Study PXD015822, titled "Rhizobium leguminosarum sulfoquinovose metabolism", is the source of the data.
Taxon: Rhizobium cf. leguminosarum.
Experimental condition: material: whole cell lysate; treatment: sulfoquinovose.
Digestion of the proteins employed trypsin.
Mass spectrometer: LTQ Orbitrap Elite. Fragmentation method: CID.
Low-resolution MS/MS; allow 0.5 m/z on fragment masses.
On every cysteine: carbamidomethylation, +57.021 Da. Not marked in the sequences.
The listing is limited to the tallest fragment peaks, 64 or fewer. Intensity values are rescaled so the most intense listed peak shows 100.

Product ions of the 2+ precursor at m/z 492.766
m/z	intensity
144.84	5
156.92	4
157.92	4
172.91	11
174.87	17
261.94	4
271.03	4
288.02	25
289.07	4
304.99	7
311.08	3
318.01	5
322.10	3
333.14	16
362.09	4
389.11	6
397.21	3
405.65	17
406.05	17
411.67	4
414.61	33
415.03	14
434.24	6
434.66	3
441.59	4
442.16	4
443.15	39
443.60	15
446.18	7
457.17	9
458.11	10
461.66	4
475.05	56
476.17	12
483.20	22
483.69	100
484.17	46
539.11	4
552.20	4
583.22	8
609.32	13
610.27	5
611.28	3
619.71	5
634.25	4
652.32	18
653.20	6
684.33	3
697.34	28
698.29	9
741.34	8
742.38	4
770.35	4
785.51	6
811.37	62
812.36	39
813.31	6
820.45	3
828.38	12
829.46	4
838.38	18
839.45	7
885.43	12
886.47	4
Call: VGSGTHLWK (0.99)
PTMs: none
Calculated mass: 983.5189 Da
Cleavages seen: 8 of 8
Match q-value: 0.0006
Labelled peaks:
ion	m/z
y2	333.14
y7-H2O++	405.65
y7++	414.61
y8++	443.15
y3	446.18
prec-H2O++	483.69
y4	583.22
b7-H2O	634.25
b7	652.32
b7 M+1	653.20
y5	684.33
y6	741.34
y6 M+1	742.38
y7-NH3	811.37
y7-NH3 M+1	812.36
b8-H2O	820.45
y7	828.38
y7 M+1	829.46
b8	838.38
b8 M+1	839.45
y8	885.43
y8 M+1	886.47